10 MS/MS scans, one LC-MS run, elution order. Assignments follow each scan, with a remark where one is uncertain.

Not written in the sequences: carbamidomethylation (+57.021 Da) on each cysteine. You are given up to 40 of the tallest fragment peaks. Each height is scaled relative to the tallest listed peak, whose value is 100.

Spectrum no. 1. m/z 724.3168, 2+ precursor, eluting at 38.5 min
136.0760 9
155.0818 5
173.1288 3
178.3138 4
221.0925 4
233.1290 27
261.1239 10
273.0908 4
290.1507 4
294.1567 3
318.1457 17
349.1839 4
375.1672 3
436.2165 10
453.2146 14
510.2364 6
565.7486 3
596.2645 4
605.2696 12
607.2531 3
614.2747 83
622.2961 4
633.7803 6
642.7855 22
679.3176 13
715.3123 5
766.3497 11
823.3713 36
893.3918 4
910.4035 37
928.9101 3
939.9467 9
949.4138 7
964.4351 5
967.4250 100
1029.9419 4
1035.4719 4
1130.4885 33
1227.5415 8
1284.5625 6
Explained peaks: 349.1839 [y3 +SSR]; 436.2165 [y4 +S]; 622.2961 [y5 +W]; 679.3176 [y6 +G]; 766.3497 [y7 +S]; 823.3713 [y8 +G]; 910.4035 [y9 +S]; 967.4250 [y10 +G]; 1130.4885 [y11 +Y]; 565.7486 [y11++]; 1227.5415 [y12 +P]; 614.2747 [y12++]; 1284.5625 [y13 +G]; 642.7855 [y13++]; 221.0925 [b2 +YG]; 318.1457 [b3 +P]; 605.2696 [y5-NH3]; 375.1672 [y7-NH3++]; 949.4138 [y10-H2O]; 633.7803 [y13-H2O++]; 607.2531 [b6-H2O]; 290.1507 [a3]; 715.3123 [prec-H2O++]; 155.0818 [internal GP]; 233.1290 [internal PY-CO]; 261.1239 [internal PY]; 136.0760 [imm Y]
ID: YGPYGSGSGWSSSR (very strong)
Monoisotopic mass: 1446.6164 Da
Explained intensity: 88%
Cleavages seen: 11 of 13
Precursor neutral mass: 1446.619 Da

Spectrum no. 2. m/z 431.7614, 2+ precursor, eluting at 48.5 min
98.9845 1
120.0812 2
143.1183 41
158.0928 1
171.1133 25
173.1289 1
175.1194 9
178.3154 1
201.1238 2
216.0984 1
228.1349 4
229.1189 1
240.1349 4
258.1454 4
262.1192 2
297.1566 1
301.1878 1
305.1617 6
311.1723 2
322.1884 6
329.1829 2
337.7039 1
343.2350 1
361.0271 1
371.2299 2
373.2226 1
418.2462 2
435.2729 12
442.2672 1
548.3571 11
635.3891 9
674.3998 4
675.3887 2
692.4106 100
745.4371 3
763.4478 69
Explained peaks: 175.1194 [y1 +R]; 322.1884 [y2 +F]; 435.2729 [y3 +I]; 548.3571 [y4 +L]; 635.3891 [y5 +S]; 692.4106 [y6 +G]; 763.4478 [y7 +A]; 171.1133 [b2 +VA]; 228.1349 [b3 +G]; 158.0928 [y1-NH3]; 305.1617 [y2-NH3]; 418.2462 [y3-NH3]; 674.3998 [y6-H2O]; 675.3887 [y6-NH3]; 337.7039 [y6-H2O++]; 745.4371 [y7-H2O]; 373.2226 [y7-H2O++]; 297.1566 [b4-H2O]; 143.1183 [a2]; 173.1289 [internal SL-CO]; 201.1238 [internal SL]; 216.0984 [internal AGS]; 240.1349 [internal GSL-H2O]; 258.1454 [internal GSL]; 329.1829 [internal AGSL]; 371.2299 [internal GSLI]; 120.0812 [imm F]
ID: VAGSLIFR (very strong)
Monoisotopic mass: 861.5072 Da
Explained intensity: 96%
Cleavages seen: 7 of 7
Precursor neutral mass: 861.508 Da

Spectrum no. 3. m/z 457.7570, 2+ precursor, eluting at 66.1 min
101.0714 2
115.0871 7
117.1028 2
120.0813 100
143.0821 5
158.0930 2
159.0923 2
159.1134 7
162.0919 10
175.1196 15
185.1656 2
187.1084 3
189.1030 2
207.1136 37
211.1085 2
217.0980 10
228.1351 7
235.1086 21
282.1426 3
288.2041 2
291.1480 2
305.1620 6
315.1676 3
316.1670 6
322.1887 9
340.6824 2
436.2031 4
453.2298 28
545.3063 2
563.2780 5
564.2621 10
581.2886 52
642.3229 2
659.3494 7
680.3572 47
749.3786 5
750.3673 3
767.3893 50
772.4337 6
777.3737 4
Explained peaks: 175.1196 [y1 +R]; 288.2041 [y2 +L]; 545.3063 [y4 +QE]; 659.3494 [y5 +N]; 772.4337 [y6 +L]; 143.0821 [b1 +(+43.01)-V]; 158.0930 [y1-NH3]; 642.3229 [y5-NH3]; 115.0871 [a1]; 101.0714 [imm Q]
ID: (+43.01)-VLNQELR (weak)
Precursor neutral mass: 913.499 Da

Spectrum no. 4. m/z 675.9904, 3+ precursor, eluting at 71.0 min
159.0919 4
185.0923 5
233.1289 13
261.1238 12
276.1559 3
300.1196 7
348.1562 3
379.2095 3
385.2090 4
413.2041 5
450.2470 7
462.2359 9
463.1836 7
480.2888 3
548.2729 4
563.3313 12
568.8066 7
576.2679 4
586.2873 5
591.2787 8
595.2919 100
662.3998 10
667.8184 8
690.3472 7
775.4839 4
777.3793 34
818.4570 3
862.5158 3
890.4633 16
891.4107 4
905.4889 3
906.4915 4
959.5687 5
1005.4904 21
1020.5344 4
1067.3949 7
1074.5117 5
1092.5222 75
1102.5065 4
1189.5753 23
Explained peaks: 379.2095 [y3 +FGR]; 450.2470 [y4 +A]; 563.3313 [y5 +I]; 662.3998 [y6 +V]; 775.4839 [y7 +L]; 862.5158 [y8 +S]; 959.5687 [y9 +P]; 480.2888 [y9++]; 1067.3949 [b10]
ID: SSCGKEN(+0.98)TSDPSLVIAFGR (moderate)
Precursor neutral mass: 2024.949 Da

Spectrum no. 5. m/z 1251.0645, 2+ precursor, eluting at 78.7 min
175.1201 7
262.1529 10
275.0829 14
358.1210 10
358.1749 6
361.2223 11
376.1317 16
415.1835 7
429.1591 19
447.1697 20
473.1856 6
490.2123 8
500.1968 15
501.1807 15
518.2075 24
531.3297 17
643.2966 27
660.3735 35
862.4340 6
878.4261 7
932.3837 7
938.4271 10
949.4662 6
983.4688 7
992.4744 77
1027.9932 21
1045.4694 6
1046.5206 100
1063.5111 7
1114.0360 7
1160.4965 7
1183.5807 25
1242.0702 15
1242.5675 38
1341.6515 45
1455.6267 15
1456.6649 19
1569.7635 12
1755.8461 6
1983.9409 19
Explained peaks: 175.1201 [y1 +R]; 262.1529 [y2 +S]; 361.2223 [y3 +V]; 531.3297 [y5 +GI]; 660.3735 [y6 +E]; 862.4340 [y8 +SD]; 949.4662 [y9 +S]; 1046.5206 [y10 +P]; 1183.5807 [y11 +H]; 1341.6515 [y13 +GT]; 1569.7635 [y15 +LN(+0.98)]; 1755.8461 [y16 +W]; 878.4261 [y16++]; 1983.9409 [y18 +PM]; 992.4744 [y18++]; 1027.9932 [y19++ +A]; 1063.5111 [y20++ +A]; 1114.0360 [y21++ +T]; 275.0829 [b2 +CN]; 376.1317 [b3 +T]; 447.1697 [b4 +A]; 518.2075 [b5 +A]; 932.3837 [b8 +PMW]; 1045.4694 [b9 +L]; 1160.4965 [b10 +N(+0.98)]; 1455.6267 [b13 +GTH]; 983.4688 [y18-H2O++]; 358.1210 [b3-H2O]; 429.1591 [b4-H2O]; 500.1968 [b5-H2O]; 501.1807 [b5-NH3]; 490.2123 [a5]; 1242.0702 [prec-H2O++]; 1242.5675 [prec-NH3++]; 358.1749 [internal NTAA]; 415.1835 [internal PMW]; 643.2966 [internal PMWLN(+0.98)]
ID: CNTAAPMWLN(+0.98)GTHPSSDEGIVSR (very strong)
Monoisotopic mass: 2500.1111 Da
Explained intensity: 95%
Cleavages seen: 17 of 22
Precursor neutral mass: 2500.114 Da

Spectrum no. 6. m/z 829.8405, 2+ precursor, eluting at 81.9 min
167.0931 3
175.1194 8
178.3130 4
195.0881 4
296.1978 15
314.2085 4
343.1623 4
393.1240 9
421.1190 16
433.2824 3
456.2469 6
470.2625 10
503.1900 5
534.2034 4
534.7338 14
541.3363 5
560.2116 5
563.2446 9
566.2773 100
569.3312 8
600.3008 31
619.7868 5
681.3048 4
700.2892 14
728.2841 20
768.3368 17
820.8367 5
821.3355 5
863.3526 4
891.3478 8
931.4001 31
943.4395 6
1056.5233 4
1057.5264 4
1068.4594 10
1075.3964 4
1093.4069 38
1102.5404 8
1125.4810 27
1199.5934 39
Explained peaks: 175.1194 [y1 +R]; 566.2773 [y4 +PMY]; 681.3048 [y5 +D]; 768.3368 [y6 +S]; 931.4001 [y7 +Y]; 1068.4594 [y8 +H]; 534.7338 [y8++]; 1125.4810 [y9 +G]; 563.2446 [y9++]; 619.7868 [y10++ +L]; 421.1190 [b3 +CN(-17.03)Y]; 534.2034 [b4 +L]; 728.2841 [b6 +GH]; 891.3478 [b7 +Y]; 1093.4069 [b9 +SD]; 1075.3964 [b9-H2O]; 393.1240 [a3]; 700.2892 [a6]; 863.3526 [a7]; 820.8367 [prec-H2O++]; 821.3355 [prec-NH3++]; 167.0931 [internal GH-CO]; 195.0881 [internal GH]; 503.1900 [internal HYSD]
ID: CN(-17.03)YLGHYSDPMYR (moderate)
Precursor neutral mass: 1657.666 Da

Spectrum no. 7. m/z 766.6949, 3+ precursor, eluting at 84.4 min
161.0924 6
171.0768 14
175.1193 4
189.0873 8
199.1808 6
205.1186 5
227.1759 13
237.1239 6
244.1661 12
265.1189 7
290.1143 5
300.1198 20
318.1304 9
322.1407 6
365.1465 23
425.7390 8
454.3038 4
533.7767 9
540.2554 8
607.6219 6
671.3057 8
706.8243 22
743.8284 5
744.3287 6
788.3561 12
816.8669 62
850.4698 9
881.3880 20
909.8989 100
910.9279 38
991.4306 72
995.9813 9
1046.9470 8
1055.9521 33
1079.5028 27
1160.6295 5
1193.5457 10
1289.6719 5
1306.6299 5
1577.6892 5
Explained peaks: 244.1661 [y2 +PK]; 910.9279 [y15++]; 995.9813 [y17++ +GL]; 365.1465 [b3 +(+43.01)-TYG]; 290.1143 [b2-H2O]
ID: (+43.01)-TYGLPCHCPFKEGTYSLPK (very weak)
Precursor neutral mass: 2297.063 Da

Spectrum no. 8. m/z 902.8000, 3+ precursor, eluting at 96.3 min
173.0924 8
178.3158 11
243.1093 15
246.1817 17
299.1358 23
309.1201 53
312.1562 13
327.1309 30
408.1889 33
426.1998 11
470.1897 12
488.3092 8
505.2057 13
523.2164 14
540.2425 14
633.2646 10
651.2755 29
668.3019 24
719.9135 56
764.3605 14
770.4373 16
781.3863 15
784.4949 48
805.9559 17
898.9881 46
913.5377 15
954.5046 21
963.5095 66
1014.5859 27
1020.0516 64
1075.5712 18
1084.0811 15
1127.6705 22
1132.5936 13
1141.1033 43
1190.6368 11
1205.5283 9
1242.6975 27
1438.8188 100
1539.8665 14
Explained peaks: 246.1817 [y2 +VK]; 488.3092 [y4 +LE]; 784.4949 [y7 +PAK]; 913.5377 [y8 +E]; 1014.5859 [y9 +T]; 1127.6705 [y10 +L]; 954.5046 [y18++]; 327.1309 [b4-H2O]; 426.1998 [b5-H2O]; 540.2425 [b6-H2O]; 668.3019 [b7-H2O]; 781.3863 [b8-H2O]; 312.1562 [internal N(-17.03)LT]
ID: ADGTVNQIEGEATPVN(-17.03)LTEPAKLEVK (very weak)
Precursor neutral mass: 2705.378 Da

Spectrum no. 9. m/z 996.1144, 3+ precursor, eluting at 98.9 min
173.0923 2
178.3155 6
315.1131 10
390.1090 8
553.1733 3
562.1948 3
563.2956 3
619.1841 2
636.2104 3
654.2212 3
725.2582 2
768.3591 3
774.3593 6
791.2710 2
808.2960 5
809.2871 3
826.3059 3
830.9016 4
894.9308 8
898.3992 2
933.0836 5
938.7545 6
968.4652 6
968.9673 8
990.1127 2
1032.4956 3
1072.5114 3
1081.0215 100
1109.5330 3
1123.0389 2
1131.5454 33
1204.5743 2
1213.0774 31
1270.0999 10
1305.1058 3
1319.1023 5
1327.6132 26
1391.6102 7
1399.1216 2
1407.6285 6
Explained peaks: 563.2956 [y4]; 1391.6102 [y11]; 774.3593 [y12++ +R]; 830.9016 [y13++ +L]; 894.9308 [y14++ +Q]; 968.4652 [y15++ +F]; 1032.4956 [y16++ +Q]; 1081.0215 [y17++ +P]; 1131.5454 [y18++ +T]; 1213.0774 [y19++ +Y]; 1270.0999 [y20++ +N]; 1327.6132 [y21++ +N(+0.98)]; 1407.6285 [y22++ +C]; 938.7545 [y22+++]; 173.0923 [b2 +AT]; 562.1948 [b5 +CN(+0.98)N]; 725.2582 [b6 +Y]; 826.3059 [b7 +T]; 1072.5114 [y17-NH3++]; 1123.0389 [y18-NH3++]; 1204.5743 [y19-NH3++]; 1319.1023 [y21-NH3++]; 1399.1216 [y22-NH3++]; 315.1131 [b3-H2O]; 808.2960 [b7-H2O]; 809.2871 [b7-NH3]; 990.1127 [prec-H2O+++]; 390.1090 [internal CN(+0.98)N]; 553.1733 [internal CN(+0.98)NY]; 968.9673 [y15++ 13C]
ID: ATCN(+0.98)NYTPQFQLRPSYSSCFPQYR (strong) / ATCNN(+0.98)YTPQFQLRPSYSSCFPQYR (very weak)
Monoisotopic mass: 2985.3174 Da
Explained intensity: 91%
Cleavages seen: 13 of 23
Precursor neutral mass: 2985.321 Da

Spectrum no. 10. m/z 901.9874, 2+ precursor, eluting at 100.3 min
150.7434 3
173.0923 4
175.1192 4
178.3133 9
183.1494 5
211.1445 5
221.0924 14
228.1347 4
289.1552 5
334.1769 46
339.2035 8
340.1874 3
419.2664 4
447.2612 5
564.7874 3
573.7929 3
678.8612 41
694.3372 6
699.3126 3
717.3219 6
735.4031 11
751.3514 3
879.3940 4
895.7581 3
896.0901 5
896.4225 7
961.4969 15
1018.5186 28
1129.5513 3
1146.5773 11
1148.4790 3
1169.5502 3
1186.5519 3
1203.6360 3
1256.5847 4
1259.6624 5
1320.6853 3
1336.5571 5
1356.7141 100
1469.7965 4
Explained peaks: 175.1192 [y1 +R]; 694.3372 [y6]; 961.4969 [y9 +PGL]; 1018.5186 [y10 +G]; 1146.5773 [y11 +Q]; 573.7929 [y11++]; 1259.6624 [y12 +L]; 1356.7141 [y13 +P]; 678.8612 [y13++]; 1469.7965 [y14 +I]; 735.4031 [y14++]; 221.0924 [b2 +GY]; 334.1769 [b3 +I]; 447.2612 [b4 +I]; 1129.5513 [y11-NH3]; 564.7874 [y11-H2O++]; 419.2664 [a4]; 183.1494 [internal IP-CO]; 211.1445 [internal IP]; 339.2035 [internal PLQ]
ID: GYIIPLQGPGLTTTESR (very strong)
Monoisotopic mass: 1801.9574 Da
Explained intensity: 80%
Cleavages seen: 9 of 16
Precursor neutral mass: 1801.960 Da

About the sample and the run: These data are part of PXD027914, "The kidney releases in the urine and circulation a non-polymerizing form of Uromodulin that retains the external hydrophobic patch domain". The biological source of the sample is Homo sapiens. Recorded for this sample: method: Orbitrap Fusion Lumos, trypsin digest, EThcD. Protease: trypsin. Fragmentation = HCD.